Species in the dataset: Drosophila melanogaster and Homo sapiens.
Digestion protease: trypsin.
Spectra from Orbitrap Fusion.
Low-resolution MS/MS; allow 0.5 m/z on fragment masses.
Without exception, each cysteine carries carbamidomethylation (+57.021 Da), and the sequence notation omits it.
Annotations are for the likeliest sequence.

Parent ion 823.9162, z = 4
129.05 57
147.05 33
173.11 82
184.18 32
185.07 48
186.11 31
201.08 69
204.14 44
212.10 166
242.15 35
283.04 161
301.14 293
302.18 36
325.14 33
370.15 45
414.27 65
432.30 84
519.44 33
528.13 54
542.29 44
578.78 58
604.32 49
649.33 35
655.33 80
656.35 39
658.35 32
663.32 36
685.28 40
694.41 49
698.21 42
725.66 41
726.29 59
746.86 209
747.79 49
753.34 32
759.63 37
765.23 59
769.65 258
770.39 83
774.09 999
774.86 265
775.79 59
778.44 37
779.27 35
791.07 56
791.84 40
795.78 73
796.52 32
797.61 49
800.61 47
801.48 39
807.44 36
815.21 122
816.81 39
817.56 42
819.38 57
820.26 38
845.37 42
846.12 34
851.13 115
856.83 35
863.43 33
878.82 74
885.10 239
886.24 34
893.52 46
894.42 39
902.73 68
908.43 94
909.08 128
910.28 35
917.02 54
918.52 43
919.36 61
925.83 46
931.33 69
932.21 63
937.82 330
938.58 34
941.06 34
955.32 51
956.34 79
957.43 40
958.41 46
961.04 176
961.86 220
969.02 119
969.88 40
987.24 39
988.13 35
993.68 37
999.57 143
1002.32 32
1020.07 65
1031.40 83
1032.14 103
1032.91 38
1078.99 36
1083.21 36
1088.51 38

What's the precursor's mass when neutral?
Result 3291.636 Da; calc: (m/z − 1.00728) × 4.

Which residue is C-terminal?
K, that is, lysine.

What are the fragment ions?
  147.05 y1
  204.14 y2
  301.14 y3
  414.27 y4
  655.33 y6
  863.43 y8
  432.30 y8^2
  746.86 y15^2
  969.02 y20^2
  885.10 y27^3
  908.43 y28^3
  937.82 y29^3
  201.08 b2
  283.04 y3-18
  173.11 a2
  999.57 b11-18 or y31^3
  656.35 y6 iso1

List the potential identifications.
LSPNASATSSTTHTTGGQTPSTSSGLHAIQLPGK, firm, 99%

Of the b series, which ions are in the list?
b2.

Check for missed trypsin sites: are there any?
The peptide contains none.

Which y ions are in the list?
y1, y2, y3, y4, y6, y8, y15, y20, y27, y28 and y29.